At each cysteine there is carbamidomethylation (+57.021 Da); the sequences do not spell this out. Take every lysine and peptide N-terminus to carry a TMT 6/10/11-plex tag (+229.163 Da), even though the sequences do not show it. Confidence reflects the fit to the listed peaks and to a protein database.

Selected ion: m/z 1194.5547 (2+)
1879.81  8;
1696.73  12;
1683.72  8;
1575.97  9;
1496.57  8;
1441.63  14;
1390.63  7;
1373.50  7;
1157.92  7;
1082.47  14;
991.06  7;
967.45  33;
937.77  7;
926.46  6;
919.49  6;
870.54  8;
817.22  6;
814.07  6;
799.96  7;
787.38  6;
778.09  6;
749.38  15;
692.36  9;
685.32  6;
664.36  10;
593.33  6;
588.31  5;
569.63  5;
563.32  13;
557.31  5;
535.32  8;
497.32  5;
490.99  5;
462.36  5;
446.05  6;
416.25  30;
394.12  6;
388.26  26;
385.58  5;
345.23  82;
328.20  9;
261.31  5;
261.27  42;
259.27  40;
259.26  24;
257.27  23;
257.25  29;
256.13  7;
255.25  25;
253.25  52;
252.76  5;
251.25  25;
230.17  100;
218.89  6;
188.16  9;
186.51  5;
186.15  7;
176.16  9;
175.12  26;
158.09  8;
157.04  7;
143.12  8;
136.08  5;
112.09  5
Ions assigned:
ion	m/z
y(1)	175.12
y(3)	345.23
y(5)	588.31
y(8)	967.45
y(9)	1082.47
y(12)	1441.63
b(1)	416.25
b(2)	563.32
b(3)	692.36
b(4)	749.38
y(1)-NH3	158.09
y(3)-NH3	328.20
a(1)	388.26
a(2)	535.32
a(3)	664.36
int. GPT	256.13
R-NH3 immonium	112.09
Y immonium	136.08
whole tag	230.17
Proposed peptides:
1. WFEGPTMIDDSYEQN(deam)GIR - very strong
Modified residues: deamidation on N15
Elemental formula: C103[13C]4H155N24[15N]O35S
Monoisotopic mass: 2387.0943 Da
Error: +0.2 ppm
Intensity explained: 45%
Backbone bonds with an ion: 10 of 17
Protein: Ig-like domain-containing protein (MGAL_10B033035, A0A8B6EE65)
Organism: Mytilus galloprovincialis
Order taken from the database: P5-T6, M7-D9, S11-E13, Q14-N15, G16-I17

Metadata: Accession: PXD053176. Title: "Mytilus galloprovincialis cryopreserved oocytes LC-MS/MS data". Organism: Mytilus galloprovincialis. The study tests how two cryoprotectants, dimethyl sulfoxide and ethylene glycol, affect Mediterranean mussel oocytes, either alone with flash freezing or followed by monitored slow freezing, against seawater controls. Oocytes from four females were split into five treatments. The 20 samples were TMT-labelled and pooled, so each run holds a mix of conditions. Proteins were cut into peptides with trypsin. The spectra were recorded on LTQ Orbitrap Elite.